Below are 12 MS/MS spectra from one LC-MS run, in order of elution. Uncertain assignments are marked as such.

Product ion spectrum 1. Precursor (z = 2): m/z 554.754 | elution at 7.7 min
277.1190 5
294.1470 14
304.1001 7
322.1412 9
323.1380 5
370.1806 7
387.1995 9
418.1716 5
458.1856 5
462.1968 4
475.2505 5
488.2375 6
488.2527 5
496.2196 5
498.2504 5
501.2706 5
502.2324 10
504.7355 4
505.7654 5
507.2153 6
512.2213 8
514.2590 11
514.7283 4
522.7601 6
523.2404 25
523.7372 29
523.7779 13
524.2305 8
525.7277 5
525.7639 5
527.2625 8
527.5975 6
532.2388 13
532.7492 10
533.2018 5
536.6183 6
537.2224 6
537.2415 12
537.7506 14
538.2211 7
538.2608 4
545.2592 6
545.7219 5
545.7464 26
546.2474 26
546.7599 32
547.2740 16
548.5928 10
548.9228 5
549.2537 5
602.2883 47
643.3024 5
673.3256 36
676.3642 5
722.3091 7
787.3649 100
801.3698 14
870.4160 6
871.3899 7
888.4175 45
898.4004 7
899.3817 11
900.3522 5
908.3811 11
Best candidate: [Carbamidomethyl]-YTNANTPDR
Estimated probability: 0.85
Order not shown by the fragments: P7-R9
Ions assigned:
ion	m/z
y7	787.36
y5	602.29
y8	888.42
y6	673.33
precursor-NH3²⁺	546.25
precursor-H2O²⁺	545.75
a2	294.15
y3	387.20
b2	322.14
y8-NH3	871.39
b6	722.31
b4	507.22
y8-H2O	870.42
y4	488.25
b3-H2O	418.17

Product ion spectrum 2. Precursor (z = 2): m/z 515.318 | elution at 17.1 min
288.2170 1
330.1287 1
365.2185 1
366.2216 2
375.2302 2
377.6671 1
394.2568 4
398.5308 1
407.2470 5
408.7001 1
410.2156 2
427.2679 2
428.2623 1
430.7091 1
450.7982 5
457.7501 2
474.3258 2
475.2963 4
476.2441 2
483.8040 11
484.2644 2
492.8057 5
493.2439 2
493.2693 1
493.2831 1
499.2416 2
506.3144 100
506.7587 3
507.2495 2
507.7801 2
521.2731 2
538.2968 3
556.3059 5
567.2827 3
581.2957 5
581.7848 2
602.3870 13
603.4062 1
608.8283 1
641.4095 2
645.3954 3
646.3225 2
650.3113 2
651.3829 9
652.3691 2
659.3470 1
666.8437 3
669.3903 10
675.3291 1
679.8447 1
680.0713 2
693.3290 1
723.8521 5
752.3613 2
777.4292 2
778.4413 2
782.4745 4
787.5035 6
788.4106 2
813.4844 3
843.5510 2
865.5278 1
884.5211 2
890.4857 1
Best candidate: unknown

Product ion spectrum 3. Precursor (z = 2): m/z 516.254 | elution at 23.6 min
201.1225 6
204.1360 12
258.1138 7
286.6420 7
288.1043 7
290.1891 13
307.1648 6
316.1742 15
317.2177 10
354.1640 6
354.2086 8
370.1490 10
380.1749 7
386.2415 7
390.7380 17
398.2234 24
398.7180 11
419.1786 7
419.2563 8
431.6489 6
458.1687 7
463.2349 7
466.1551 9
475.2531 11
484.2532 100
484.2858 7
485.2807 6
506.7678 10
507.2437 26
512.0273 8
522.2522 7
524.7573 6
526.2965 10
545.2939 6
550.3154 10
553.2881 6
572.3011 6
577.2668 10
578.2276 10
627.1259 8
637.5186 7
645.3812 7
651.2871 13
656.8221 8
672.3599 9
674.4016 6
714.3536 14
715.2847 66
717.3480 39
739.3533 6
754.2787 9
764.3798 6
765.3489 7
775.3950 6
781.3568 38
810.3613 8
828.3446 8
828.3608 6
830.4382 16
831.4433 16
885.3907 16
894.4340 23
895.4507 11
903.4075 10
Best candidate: HLM[Oxidation]W[Oxidation]DLGK
Estimated probability: 0.60
Ions assigned:
ion	m/z
precursor-CH4SO²⁺	484.25
b5	715.28
y6	781.36
precursor-H2O²⁺	507.24
y7	894.43
b7	885.39
y7-CH4SO isotope	831.44
y7-CH4SO	830.44
b5-CH4SO	651.29
y2	204.14
y3	317.22
int(LM[Oxidation]W[Oxidation]D)	578.23
b6-H2O	810.36
b3-H2O	380.17
b6	828.36

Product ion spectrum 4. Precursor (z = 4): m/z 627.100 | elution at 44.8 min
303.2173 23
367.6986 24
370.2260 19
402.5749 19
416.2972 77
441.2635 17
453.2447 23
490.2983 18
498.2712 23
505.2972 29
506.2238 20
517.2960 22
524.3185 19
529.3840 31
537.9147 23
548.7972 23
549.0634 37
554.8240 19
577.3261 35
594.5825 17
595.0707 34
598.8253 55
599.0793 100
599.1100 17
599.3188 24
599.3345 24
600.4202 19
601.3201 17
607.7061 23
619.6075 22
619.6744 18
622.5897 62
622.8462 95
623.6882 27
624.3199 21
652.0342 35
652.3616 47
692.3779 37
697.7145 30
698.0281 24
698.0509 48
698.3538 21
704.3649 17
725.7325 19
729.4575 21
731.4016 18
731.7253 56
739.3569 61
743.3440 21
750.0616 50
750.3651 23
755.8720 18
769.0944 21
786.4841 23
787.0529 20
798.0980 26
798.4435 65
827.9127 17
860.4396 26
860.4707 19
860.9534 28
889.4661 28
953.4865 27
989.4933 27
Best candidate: ISLTHSLTRVPINDGN[Deamidated]GEAILKR
Estimated probability: 0.70
Alternatives: ISLTHSLTRVPIN[Deamidated]DGNGEAILKR (confidence 0.25)
Protein's organism: Bos taurus
Ions assigned for the leading candidate:
ion	m/z
precursor-NH3⁴⁺	622.85
y3	416.30
precursor-H2O⁴⁺	622.59
y19³⁺ isotope	698.05
y18³⁺	652.03
y4	529.38
y19³⁺	697.71
b9²⁺	505.30
b18²⁺	953.49
y22³⁺	798.10
b16²⁺	860.44
y7	786.48
y2	303.22
y20⁴⁺	548.80
y21³⁺	769.09
y6	729.46
b10³⁺	370.23
b11³⁺	402.57
b10²⁺	554.82
y5	600.42
y20³⁺	731.40

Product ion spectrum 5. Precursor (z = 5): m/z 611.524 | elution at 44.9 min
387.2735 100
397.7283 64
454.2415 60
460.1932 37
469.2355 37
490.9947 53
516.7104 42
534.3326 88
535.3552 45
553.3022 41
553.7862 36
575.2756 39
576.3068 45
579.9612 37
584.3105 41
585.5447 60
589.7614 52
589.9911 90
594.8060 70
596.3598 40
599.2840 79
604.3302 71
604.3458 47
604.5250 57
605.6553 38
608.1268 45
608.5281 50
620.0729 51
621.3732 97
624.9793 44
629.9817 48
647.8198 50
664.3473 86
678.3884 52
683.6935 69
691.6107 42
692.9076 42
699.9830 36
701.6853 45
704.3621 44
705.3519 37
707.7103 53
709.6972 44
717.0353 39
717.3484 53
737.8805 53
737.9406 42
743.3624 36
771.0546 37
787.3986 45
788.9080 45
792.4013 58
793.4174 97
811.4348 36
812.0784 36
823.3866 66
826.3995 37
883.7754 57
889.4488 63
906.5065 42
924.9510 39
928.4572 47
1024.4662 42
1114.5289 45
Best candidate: FKPTLSQQQ[Deamidated]KYPEKQDTVIDGSFIVR
Estimated probability: 0.20
Alternatives: FKPTLSQ[Deamidated]QQKYPEKQDTVIDGSFIVR (confidence 0.20); FKPTLSQ[Deamidated]QQKYPEKQDTVLDGSFIVR (confidence 0.20); FKPTLSQQ[Deamidated]QKYPEKQDTVIDGSFIVR (confidence 0.15)
Ions assigned for the leading candidate:
ion	m/z
y3	387.27
y5	621.37
y7	793.42
y4	534.33
b17³⁺	683.69
y6	678.39
y5-NH3	604.35
b13²⁺	788.91
precursor-NH3⁵⁺	608.13
y8	906.51

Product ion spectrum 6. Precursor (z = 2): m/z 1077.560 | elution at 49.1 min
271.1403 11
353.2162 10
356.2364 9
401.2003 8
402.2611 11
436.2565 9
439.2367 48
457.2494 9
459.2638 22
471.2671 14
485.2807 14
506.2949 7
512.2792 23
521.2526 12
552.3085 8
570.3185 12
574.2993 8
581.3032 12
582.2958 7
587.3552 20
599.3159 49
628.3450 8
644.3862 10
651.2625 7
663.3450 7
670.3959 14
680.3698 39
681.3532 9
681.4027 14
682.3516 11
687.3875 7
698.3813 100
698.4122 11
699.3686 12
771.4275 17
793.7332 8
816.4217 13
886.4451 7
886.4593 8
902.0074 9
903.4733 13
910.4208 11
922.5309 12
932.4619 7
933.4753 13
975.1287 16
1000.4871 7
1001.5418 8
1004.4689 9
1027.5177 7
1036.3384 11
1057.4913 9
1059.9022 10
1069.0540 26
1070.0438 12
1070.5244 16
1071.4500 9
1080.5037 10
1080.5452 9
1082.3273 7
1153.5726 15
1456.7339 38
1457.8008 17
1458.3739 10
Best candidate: AQALQSVPETQVSQLDNGLR
Estimated probability: 0.90
Protein's organism: Bos taurus
Peptide ends: one end was not made by the enzyme
Order not shown by the fragments: A1-A3, L4-Q5, P8-Q11, V12-Q14, N17-R20
Ions assigned:
ion	m/z
b7	698.38
b6	599.32
b7-H2O	680.37
y13	1456.73
precursor-NH3²⁺	1069.05
b5	512.28
y4	459.26
b11	1153.57
y17-H2O²⁺	933.48
b6-H2O	581.30
b3	271.14
b7-NH3	681.35
y5	574.30
y9	1001.54
b6-NH3	582.30
y6	687.39

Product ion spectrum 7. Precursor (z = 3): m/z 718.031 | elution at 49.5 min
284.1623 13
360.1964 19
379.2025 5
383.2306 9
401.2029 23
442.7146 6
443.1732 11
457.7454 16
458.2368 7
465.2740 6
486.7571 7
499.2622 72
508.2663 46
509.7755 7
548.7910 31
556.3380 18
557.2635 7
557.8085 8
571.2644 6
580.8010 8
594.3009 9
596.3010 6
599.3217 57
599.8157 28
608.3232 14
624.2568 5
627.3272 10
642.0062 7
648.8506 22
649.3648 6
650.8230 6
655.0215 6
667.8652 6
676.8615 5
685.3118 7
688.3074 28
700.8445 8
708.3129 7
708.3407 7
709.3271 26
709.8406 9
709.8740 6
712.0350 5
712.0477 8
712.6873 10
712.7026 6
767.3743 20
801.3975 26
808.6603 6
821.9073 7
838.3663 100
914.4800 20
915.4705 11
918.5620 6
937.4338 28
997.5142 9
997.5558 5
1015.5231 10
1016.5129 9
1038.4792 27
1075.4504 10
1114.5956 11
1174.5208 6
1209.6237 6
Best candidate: M[Oxidation]RPATDILTVTVEN[Deamidated]SQGFR
Estimated probability: 0.80
Alternatives: MRP[Oxidation]ATDILTVTVEN[Deamidated]SQGFR (confidence 0.10); M[Oxidation]RPATDILTVTVENSQ[Deamidated]GFR (confidence 0.10)
Ions assigned for the leading candidate:
ion	m/z
y7	838.37
b9-H2O²⁺	499.26
b11-H2O²⁺	599.32
b9²⁺	508.27
b10-H2O²⁺	548.79
b11-NH3²⁺	599.82
b6	688.31
y8	937.43
y9	1038.48
b7	801.40
y6	709.33
b3	401.20
b12-H2O²⁺	648.85
b8	914.48
b8²⁺	457.75
b11²⁺	608.32
b10	1114.60
b9	1015.52
y5	594.30
b9-H2O	997.51
b10²⁺	557.81
precursor-H2O³⁺	712.04
y3	379.20

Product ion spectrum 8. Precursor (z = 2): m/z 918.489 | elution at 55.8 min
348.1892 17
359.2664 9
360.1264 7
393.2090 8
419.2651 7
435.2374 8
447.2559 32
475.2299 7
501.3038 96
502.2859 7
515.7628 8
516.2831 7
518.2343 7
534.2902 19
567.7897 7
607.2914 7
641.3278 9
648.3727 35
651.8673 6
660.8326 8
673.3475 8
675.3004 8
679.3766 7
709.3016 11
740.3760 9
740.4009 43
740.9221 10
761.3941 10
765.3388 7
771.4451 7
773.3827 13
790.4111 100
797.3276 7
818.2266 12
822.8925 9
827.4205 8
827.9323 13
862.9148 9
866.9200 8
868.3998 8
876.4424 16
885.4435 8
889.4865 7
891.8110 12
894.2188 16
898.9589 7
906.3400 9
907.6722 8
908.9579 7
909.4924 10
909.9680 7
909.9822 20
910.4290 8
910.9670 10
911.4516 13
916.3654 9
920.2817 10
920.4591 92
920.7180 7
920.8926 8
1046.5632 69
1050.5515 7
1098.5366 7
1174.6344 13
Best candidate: IAYVSQQPW[Oxidation]VFPGTVK
Estimated probability: 0.35
Alternatives: IAYVSQQP[Oxidation]WVFPGTVK (confidence 0.05)
Ions assigned for the leading candidate:
ion	m/z
b7	790.41
y5	501.30
y9	1046.56
y6	648.37
b4	447.26
b5	534.29
b3	348.19
b7-NH3	773.38
y10	1174.63
precursor-H2O²⁺	909.49
precursor-NH3²⁺	909.97
a4	419.27
b5-H2O	516.28

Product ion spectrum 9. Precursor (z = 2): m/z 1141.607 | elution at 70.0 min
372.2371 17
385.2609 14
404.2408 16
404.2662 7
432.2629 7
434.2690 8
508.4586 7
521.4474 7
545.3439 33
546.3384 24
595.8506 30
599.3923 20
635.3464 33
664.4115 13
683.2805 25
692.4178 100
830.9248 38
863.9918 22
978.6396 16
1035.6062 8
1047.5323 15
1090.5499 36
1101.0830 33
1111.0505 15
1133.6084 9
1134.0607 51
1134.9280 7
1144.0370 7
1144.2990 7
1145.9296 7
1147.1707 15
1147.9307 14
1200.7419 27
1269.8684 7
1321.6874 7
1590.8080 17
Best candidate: GKVFIFPEQ[Deamidated]SDTAYVTLIPR
Estimated probability: 0.60
Alternatives: GKVFIFPEQSDTAYVTLIPR via the M+1 peak (confidence 0.10)
Ions assigned for the leading candidate:
ion	m/z
b6	692.42
b5	545.34
y5	599.39
y14	1590.81
y3	385.26
b4	432.26
a4	404.27

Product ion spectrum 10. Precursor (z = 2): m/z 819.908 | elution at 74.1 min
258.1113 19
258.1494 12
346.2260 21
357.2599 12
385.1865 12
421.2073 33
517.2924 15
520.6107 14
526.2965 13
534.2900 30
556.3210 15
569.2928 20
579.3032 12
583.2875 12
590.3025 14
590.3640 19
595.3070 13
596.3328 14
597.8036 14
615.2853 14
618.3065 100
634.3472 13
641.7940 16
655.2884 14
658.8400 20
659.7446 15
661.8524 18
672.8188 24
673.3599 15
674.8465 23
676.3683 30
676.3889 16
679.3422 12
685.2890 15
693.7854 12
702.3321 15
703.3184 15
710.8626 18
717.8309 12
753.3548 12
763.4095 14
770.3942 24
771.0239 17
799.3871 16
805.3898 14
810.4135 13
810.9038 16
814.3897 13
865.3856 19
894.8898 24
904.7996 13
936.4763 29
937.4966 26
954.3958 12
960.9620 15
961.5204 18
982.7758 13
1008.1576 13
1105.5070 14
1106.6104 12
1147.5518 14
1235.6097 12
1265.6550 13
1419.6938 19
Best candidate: VSAYISW[Oxidation]INNAIASN
Estimated probability: 0.40
Ions assigned:
ion	m/z
b4	421.21
b5	534.29
b8	936.48
precursor-H2O²⁺	810.90
y8-NH3	799.39
b10-NH3	1147.55
b7-H2O	805.39
y10	1105.51
b11	1235.61
b3	258.15

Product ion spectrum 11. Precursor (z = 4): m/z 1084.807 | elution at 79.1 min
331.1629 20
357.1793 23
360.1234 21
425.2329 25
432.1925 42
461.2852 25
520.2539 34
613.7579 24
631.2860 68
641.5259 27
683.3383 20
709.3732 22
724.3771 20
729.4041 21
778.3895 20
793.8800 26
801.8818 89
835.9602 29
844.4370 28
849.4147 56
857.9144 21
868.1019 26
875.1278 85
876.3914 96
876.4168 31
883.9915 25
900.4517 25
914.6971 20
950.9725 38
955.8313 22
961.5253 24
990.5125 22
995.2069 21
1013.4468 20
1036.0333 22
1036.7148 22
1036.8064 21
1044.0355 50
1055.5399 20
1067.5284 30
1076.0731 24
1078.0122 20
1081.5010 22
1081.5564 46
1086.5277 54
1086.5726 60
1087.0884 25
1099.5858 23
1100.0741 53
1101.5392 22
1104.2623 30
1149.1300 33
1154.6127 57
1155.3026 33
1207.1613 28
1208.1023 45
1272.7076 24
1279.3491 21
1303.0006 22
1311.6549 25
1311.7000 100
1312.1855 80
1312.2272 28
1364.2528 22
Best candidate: AAM[Oxidation]AAAQSGTPGPVFVELPLDVLYPYFMVQKEM[Dioxidation]VPAKPPK
Estimated probability: 0.20
Alternatives: AAM[Oxidation]AAAQSGTPGPVFVELPLDVLYPYFM[Dioxidation]VQKEMVPAKPPK (confidence 0.15)
Ions assigned for the leading candidate:
ion	m/z
y22²⁺	1311.70
b10	876.39
b7	631.29
b5	432.19
y19²⁺	1149.13
y18²⁺	1099.59
b12-NH3	1013.45

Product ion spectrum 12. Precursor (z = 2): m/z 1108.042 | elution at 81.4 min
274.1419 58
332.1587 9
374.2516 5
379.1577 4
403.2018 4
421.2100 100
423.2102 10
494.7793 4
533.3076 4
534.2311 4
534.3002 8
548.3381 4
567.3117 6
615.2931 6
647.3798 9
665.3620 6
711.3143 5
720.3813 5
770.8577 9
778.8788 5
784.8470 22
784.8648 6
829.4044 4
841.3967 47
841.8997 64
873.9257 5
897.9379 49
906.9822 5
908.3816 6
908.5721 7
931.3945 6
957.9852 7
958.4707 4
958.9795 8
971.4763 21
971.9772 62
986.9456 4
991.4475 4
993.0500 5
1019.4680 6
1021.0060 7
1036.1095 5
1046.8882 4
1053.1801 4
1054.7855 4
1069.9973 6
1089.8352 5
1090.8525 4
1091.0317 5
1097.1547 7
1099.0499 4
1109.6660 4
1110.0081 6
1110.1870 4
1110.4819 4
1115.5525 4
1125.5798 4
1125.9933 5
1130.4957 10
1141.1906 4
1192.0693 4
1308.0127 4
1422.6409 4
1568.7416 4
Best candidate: IYH[Carbamidomethyl]GSEADSIFSGFLIFPSA
Estimated probability: 0.15
Alternatives: [Carbamidomethyl]-IYHGSEADSIFSGFLIFPSA (confidence 0.15)
Ions assigned for the leading candidate:
ion	m/z
y4	421.21
b15²⁺ isotope	841.90
y3	274.14
b16²⁺	897.94
b15²⁺	841.40
b14²⁺	784.85
b17²⁺	971.48
b10	1130.50
y6	647.38
y5	534.30
b5	615.29
b13²⁺	711.31
y4-H2O	403.20
precursor-H2O²⁺	1099.05

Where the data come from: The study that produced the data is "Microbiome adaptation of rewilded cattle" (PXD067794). This sample is of Bos taurus origin. Sample conditions: material: feces; setting: rewilded free-ranging herd, forest and coastal foraging; extract: microbial cell protein, in-gel tryptic digest. Proteolysis was carried out with trypsin. The instrument used was timsTOF Pro.